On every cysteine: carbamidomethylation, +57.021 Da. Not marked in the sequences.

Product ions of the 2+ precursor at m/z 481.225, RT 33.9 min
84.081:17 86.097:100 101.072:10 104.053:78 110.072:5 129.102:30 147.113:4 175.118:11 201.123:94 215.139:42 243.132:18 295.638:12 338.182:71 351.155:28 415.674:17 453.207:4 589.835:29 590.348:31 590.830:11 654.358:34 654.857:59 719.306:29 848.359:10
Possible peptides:
* LEEHDYR (0.90)
Elemental formula: C41H60N12O15
Share of listed intensity explained: 47%
Bonds covered: 6 of 6
Precursor neutral mass: 960.435 Da
Order taken from the database: none
Interpreted peaks:
m/z 86.097: immonium L/I
m/z 338.182: y2
m/z 215.139: a2
m/z 719.306: y5
m/z 351.155: y5-18^2+
m/z 243.132: b2
m/z 415.674: y6-18^2+
m/z 295.638: y4^2+
m/z 175.118: y1
m/z 848.359: y6
m/z 110.072: immonium H
m/z 453.207: y3

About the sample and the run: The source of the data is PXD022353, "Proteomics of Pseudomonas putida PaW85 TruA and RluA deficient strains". Origin (species): Pseudomonas putida KT2440. Experimental condition: strain: PaW85 (KT2440 isogenic); material: whole cells; genotype: wild type; medium: M9 glucose + casamino acids; time: mid-log phase. Protease used: trypsin. What were the spectra measured on? LTQ Orbitrap XL.